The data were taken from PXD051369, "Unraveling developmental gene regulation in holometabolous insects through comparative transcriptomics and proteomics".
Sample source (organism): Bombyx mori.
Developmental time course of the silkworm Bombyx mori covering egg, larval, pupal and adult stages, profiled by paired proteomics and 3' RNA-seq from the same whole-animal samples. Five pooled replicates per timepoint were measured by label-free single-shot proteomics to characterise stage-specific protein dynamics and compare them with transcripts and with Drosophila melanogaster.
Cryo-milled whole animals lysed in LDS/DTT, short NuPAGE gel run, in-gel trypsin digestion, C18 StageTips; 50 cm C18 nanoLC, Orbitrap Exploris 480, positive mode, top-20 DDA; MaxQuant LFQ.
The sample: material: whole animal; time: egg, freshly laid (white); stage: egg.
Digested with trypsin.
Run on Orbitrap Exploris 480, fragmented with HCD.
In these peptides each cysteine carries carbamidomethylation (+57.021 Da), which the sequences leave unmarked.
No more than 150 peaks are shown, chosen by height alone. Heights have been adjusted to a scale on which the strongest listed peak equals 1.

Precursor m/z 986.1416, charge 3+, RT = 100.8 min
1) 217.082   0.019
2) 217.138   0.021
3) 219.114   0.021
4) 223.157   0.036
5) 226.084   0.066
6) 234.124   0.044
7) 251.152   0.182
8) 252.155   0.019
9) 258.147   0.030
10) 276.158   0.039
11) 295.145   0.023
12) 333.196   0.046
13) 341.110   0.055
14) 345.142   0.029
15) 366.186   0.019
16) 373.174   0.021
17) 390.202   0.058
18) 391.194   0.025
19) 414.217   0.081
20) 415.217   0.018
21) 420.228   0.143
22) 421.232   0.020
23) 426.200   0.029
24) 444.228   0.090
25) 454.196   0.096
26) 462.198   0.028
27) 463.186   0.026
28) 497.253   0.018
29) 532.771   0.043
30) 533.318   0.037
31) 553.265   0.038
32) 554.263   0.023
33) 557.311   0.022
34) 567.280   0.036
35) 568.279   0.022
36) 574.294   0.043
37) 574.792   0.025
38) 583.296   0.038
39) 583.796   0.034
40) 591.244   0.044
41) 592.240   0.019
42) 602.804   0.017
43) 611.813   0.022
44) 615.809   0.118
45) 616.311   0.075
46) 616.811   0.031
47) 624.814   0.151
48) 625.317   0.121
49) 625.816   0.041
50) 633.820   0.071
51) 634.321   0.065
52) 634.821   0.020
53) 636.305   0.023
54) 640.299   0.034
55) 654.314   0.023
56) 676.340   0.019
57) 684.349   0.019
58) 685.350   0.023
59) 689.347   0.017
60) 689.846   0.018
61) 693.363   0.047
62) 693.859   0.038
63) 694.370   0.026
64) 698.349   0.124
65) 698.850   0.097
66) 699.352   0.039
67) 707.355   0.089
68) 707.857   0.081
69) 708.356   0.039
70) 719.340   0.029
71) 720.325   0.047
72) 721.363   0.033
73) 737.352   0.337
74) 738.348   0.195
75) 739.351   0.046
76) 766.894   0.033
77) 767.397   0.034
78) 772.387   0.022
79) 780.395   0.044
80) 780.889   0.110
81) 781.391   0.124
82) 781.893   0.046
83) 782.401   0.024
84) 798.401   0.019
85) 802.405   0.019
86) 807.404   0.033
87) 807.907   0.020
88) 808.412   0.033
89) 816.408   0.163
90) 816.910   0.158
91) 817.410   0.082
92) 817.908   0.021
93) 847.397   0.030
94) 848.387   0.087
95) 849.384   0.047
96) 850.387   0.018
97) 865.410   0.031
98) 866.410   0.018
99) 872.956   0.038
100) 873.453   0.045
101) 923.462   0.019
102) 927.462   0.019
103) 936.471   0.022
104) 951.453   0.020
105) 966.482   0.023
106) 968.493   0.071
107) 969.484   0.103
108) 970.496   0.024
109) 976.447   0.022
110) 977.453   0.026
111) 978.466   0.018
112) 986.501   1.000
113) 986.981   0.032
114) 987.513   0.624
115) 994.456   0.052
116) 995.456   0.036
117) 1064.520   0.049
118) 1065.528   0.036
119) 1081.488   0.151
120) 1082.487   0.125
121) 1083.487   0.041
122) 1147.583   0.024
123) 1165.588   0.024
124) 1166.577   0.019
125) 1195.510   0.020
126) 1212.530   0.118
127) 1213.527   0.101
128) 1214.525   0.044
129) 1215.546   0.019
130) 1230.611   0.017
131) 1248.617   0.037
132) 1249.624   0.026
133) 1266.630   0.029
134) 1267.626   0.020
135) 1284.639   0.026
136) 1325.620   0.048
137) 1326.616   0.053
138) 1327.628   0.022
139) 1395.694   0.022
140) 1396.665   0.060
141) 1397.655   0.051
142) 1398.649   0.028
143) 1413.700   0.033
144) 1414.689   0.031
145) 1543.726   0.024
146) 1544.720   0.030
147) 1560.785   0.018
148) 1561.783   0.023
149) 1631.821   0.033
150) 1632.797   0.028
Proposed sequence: LHYIGHSQGATTFFALMSEQPSYNEK (0.99)
Modifications: none
Mass error: +5.7 ppm
Backbone bonds with an ion: 19 of 25
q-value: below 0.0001
From protein: Egg-specific protein (693022, Q17219)
Observed mass: 2955.403 Da
Assignments: 276.158 y2; 390.202 y3; 553.265 y4; 640.299 y5; 737.352 y6; 865.410 y7; 994.456 y8; 1081.488 y9; 1212.530 y10; 1325.620 y11; 1396.665 y12; 1543.726 y13; 251.152 b2; 414.217 b3; 936.471 b8; 497.253 b9^2; 532.771 b10^2; 1165.588 b11; 583.296 b11^2; 1266.630 b12; 633.820 b12^2; 1413.700 b13; 707.355 b13^2; 1560.785 b14; 780.889 b14^2; 1631.821 b15; 816.408 b15^2; 872.956 b16^2; 258.147 y2-H2O; 373.174 y3-NH3; 719.340 y6-H2O; 720.325 y6-NH3; 847.397 y7-H2O; 848.387 y7-NH3; 976.447 y8-H2O; 1195.510 y10-NH3; 1147.583 b11-H2O; 574.294 b11-H2O^2; 1248.617 b12-H2O; 624.814 b12-H2O^2; 1395.694 b13-H2O; 698.349 b13-H2O^2; 807.404 b15-H2O^2; 223.157 a2; 217.082 internal SE; 219.114 internal FA; 295.145 internal FF; 345.142 internal SEQ; 366.186 internal FFA; 462.198 internal PSYN; 591.244 internal PSYNE; 252.155 b2 13C; 415.217 b3 13C; 574.792 b11-H2O^2 13C; 583.796 b11^2 13C; 625.317 b12-H2O^2 13C; 625.816 b12-H2O^2 13C2; 634.321 b12^2 13C; 634.821 b12^2 13C2; 698.850 b13-H2O^2 13C; 699.352 b13-H2O^2 13C2; 707.857 b13^2 13C; 708.356 b13^2 13C2; 781.391 b14^2 13C; 781.893 b14^2 13C2; 782.401 b14^2 13C3; 807.907 b15-H2O^2 13C; 808.412 b15-H2O^2 13C2; 816.910 b15^2 13C; 817.410 b15^2 13C2; 817.908 b15^2 13C3; 849.384 y7-NH3 13C; 850.387 y7-NH3 13C2; 866.410 y7 13C; 873.453 b16^2 13C; 977.453 y8-H2O 13C; 995.456 y8 13C; 1082.487 y9 13C; 1083.487 y9 13C2; 1213.527 y10 13C; 1214.525 y10 13C2; 1249.624 b12-H2O 13C; 1267.626 b12 13C; 1326.616 y11 13C; 1327.628 y11 13C2; 1544.720 y13 13C; 1561.783 b14 13C